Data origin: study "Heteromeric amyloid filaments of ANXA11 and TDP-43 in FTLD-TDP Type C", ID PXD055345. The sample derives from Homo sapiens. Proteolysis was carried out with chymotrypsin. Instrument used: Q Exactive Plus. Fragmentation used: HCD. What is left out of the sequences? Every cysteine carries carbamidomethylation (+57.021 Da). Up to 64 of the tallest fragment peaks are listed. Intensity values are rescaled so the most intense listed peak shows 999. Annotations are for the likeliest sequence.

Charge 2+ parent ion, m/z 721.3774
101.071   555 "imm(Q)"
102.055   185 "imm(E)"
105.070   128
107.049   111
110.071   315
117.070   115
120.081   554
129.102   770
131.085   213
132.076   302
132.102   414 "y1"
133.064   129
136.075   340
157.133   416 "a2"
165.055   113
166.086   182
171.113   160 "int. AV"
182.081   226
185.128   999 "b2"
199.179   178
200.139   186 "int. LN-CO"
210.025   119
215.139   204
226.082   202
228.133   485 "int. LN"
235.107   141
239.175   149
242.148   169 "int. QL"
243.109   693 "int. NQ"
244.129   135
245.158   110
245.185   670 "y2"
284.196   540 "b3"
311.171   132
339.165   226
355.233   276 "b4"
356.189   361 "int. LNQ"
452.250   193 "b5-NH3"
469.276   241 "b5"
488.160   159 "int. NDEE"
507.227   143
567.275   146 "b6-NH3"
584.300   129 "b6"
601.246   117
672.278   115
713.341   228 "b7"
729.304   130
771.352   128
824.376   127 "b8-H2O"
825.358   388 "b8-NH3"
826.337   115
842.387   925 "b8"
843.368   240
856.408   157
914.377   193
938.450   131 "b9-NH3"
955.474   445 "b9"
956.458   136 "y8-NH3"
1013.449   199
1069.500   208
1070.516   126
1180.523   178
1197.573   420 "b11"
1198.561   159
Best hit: LAVANDEELNQLL (confidence 0.99)
Mods: none | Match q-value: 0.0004 | Precursor neutral mass: 1440.740 Da | Residues whose order the peaks leave open: L1-A2, N10-Q11